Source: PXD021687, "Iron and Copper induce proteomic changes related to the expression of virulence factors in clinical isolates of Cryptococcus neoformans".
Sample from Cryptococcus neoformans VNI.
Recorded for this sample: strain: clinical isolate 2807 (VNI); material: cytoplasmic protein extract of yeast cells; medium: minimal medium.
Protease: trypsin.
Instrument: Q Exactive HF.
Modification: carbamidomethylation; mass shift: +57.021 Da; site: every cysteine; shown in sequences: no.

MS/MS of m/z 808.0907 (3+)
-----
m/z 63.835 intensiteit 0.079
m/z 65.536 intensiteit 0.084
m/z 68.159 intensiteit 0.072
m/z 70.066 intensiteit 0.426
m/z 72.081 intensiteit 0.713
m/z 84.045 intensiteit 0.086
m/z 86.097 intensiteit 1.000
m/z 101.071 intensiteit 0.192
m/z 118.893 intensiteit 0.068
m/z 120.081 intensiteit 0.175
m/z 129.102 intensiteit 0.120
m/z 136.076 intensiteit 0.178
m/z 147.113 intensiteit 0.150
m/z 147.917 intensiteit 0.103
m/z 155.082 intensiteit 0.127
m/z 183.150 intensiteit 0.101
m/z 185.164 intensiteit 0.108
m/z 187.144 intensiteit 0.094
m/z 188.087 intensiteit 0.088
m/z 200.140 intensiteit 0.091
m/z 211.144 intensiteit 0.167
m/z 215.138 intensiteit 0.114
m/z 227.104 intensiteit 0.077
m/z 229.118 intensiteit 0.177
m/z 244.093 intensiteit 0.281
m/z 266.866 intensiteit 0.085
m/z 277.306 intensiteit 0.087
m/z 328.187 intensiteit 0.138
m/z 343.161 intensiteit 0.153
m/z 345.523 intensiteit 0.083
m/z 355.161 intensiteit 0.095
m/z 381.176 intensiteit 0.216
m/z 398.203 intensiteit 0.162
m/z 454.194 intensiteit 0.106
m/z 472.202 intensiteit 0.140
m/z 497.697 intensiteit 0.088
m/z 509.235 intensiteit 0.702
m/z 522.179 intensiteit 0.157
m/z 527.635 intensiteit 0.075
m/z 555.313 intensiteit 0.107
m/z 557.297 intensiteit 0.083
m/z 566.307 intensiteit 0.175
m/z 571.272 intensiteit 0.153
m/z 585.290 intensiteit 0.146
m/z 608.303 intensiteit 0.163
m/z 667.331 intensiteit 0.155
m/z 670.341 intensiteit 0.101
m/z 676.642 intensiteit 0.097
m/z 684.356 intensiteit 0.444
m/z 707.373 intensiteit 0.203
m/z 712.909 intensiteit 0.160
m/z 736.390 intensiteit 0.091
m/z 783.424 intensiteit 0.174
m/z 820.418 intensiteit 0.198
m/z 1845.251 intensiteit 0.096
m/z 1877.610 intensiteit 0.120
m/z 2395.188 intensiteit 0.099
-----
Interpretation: ENIDLVVPGPEQPLVDGVEGAFK
Estimated confidence: 0.85
Other possibilities: something unlisted [0.15]
Chemical formula: C109H172N26O36 | Error: +3.1 ppm | Share of listed intensity explained: 70% | Backbone bonds with an ion: 8 of 22 | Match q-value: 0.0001 | Organism: Cryptococcus neoformans | Neutral mass: 2421.250 Da
Marked peaks:
m/z 70.07: Imm-P
m/z 72.08: Imm-V
m/z 84.05: Imm-E-18
m/z 86.10: Imm-L/I
m/z 101.07: Imm-Q
m/z 120.08: Imm-F
m/z 129.10: y1-18
m/z 147.11: y1
m/z 155.08: int PG
m/z 183.15: int PL-28
m/z 211.14: int PL
m/z 227.10: int PE
m/z 229.12: int ID
m/z 244.09: b2
m/z 328.19: int DLV
m/z 343.16: int NID
m/z 355.16: int PEQ
m/z 381.18: int PGPE
m/z 454.19: b4-18
m/z 472.20: b4
m/z 509.24: int PGPEQ
m/z 557.30: y11-18^2
m/z 566.31: y11^2
m/z 585.29: b5
m/z 667.33: b6-17
m/z 684.36: b6
m/z 707.37: y7
m/z 783.42: b7
m/z 820.42: y16^2